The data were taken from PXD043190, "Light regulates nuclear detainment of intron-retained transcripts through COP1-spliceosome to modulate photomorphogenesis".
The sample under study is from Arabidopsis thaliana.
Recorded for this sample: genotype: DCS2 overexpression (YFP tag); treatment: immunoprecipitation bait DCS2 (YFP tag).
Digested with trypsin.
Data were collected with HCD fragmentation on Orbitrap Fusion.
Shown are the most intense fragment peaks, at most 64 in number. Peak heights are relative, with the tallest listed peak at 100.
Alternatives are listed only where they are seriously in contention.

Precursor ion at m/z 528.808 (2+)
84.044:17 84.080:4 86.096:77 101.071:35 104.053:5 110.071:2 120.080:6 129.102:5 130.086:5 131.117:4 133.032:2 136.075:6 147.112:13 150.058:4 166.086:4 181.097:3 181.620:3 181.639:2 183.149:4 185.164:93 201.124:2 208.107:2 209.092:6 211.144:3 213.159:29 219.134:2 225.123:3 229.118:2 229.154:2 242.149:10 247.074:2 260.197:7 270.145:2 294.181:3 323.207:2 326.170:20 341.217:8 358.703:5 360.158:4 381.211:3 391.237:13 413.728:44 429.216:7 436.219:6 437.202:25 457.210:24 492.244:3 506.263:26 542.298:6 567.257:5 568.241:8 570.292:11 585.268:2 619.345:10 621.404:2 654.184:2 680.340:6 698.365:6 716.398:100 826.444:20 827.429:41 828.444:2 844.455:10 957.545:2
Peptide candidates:
1. VIQPIDMIK (prob. 0.99)
Mods: none; Chemical formula: C48H85N11O13S; Calculated mass: 1055.6049 Da; Explained intensity: 82%; Backbone bonds with an ion: 8 of 8; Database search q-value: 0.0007; Precursor neutral mass: 1055.601 Da
Matched peaks:
y6 716.398
a2 185.164
imm(L/I) 86.096
y7-H2O++ 413.728
y7-NH3 827.429
imm(Q) 101.071
b2 213.159
y4 506.263
int. PIDM 457.210
y7-H2O 826.444
int. PID 326.170
imm(Q-NH3) 84.044
y1 147.112
y3 391.237
int. PIDMI 570.292
int. IQ 242.149
y5 619.345
y7 844.455
b3 341.217
y2 260.197
y1-H2O 129.102
y6++ 358.703
y1-NH3 130.086
imm(M) 104.053
int. IDM 360.158
imm(K-NH3) 84.080
int. PI-CO 183.149
int. PI 211.144
y8 957.545
int. ID 229.118
int. DM 247.074
b3-H2O 323.207
int. ID-CO 201.124